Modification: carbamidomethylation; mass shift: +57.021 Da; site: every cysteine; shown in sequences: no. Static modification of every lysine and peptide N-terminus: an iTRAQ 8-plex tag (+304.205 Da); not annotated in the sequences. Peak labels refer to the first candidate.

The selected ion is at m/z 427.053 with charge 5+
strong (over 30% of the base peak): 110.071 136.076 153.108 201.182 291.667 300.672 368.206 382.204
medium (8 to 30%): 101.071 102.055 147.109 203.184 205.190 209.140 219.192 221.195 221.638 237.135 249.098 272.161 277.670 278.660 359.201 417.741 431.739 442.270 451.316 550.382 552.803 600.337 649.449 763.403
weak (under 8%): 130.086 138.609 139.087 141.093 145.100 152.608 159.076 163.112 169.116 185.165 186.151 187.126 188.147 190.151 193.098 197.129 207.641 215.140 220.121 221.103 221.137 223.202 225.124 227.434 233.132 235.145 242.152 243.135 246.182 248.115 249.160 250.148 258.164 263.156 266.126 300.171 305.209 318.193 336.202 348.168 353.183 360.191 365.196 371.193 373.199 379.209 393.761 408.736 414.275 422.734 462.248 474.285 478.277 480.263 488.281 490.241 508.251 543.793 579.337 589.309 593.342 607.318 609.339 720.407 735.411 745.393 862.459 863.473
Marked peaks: [(451.316, "y1 +K"), (550.382, "y2 +V"), (649.449, "y3 +V"), (393.761, "y4²⁺ +H"), (442.270, "b1 +H"), (221.638, "b1²⁺"), (272.161, "b2²⁺ +T"), (600.337, "b3 +G"), (300.672, "b3²⁺"), (763.403, "b4 +Y"), (382.204, "b4²⁺"), (862.459, "b5 +V"), (431.739, "b5²⁺"), (488.281, "b6²⁺ +I"), (552.803, "b7²⁺ +E"), (609.339, "b8²⁺ +L"), (263.156, "b2-H2O²⁺"), (291.667, "b3-H2O²⁺"), (745.393, "b4-H2O"), (373.199, "b4-H2O²⁺"), (422.734, "b5-H2O²⁺"), (543.793, "b7-H2O²⁺"), (414.275, "a1"), (159.076, "internal TG"), (209.140, "internal HV-CO"), (215.140, "internal IE-CO"), (225.124, "internal IE-H2O"), (237.135, "internal HV"), (243.135, "internal IE"), (336.202, "internal HVV"), (353.183, "internal ELQ-H2O"), (371.193, "internal ELQ"), (379.209, "internal LQH"), (478.277, "internal LQHV"), (508.251, "internal ELQH"), (101.071, "Imm-Q"), (102.055, "Imm-E"), (110.071, "Imm-H"), (136.076, "Imm-Y"), (305.209, "whole tag")]
Assignment: HTGYVIELQHVVK
Match confidence: 0.99
Modifications: only the fixed ones
Elemental formula: C84[13C]14H159N25[15N]2O25
Matched intensity: 54%
Backbone bonds with an ion: 12 of 12
Neutral mass: 2130.229 Da

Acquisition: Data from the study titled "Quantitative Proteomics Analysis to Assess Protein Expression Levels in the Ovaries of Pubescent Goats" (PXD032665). This sample is of Capra hircus origin. The sample: strain: Anhui white goat; material: ovary; itraq mix: prepubertal and pubertal ovaries. Proteolysis was carried out with trypsin. Recorded on Q Exactive HF.